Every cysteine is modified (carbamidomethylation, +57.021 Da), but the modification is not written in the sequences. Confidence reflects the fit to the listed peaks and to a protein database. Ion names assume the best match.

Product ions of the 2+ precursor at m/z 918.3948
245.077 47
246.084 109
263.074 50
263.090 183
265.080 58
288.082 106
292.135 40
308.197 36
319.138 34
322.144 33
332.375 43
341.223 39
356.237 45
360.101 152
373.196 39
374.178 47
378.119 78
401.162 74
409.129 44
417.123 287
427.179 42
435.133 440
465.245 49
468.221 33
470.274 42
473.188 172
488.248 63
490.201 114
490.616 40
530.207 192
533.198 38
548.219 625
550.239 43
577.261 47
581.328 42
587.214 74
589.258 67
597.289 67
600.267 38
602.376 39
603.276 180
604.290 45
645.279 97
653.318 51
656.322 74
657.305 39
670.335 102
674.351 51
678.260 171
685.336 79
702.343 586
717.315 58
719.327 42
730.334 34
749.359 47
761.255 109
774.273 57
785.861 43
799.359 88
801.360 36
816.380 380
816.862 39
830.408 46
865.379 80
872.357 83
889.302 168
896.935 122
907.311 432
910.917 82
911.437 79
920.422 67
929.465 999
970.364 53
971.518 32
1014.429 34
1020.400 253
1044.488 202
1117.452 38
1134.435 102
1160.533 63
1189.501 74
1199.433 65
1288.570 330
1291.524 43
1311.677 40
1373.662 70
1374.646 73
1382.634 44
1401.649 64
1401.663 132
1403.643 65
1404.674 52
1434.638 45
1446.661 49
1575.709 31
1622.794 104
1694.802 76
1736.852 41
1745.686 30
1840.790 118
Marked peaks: {"929.465": "b(9)", "548.219": "y(5)", "702.343": "b(7)", "435.133": "y(4)", "907.311": "y(8)", "816.380": "b(8)", "1288.570": "b(12)", "417.123": "y(4)-H2O", "1020.400": "y(9)", "1044.488": "b(10)", "530.207": "y(5)-H2O", "263.090": "y(2)", "603.276": "b(6)", "473.188": "int(IDDE)", "889.302": "y(8)-H2O", "360.101": "y(3)-H2O", "1401.663": "b(13)", "288.082": "int(GDD)", "1134.435": "y(10)", "799.359": "b(8)-NH3", "378.119": "y(3)", "401.162": "int(IGDD)", "1373.662": "a(13)", "488.248": "b(5)", "774.273": "y(7)-H2O", "674.351": "a(7)", "245.077": "y(2)-H2O", "341.223": "b(4)"}
Candidate: LVAGM(+15.99)DVNIDDEIGDDE, probability 0.99
Calculated mass: 1834.7779 Da
Precursor mass error: -1.5 ppm
Share of listed intensity explained: 61%
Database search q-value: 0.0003
From protein: Antitoxin PrlF (prlF, P15373)
Organism: Escherichia coli
Measured neutral mass: 1834.775 Da

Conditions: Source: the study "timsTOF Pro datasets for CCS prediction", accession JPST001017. Source species: Escherichia coli. Experimental condition: run type: fraction series; extract: tryptic digest, SCX StageTip fractionation; fraction: SCX fraction 1. Peptides were produced with trypsin as the protease. The instrument used was timsTOF Pro.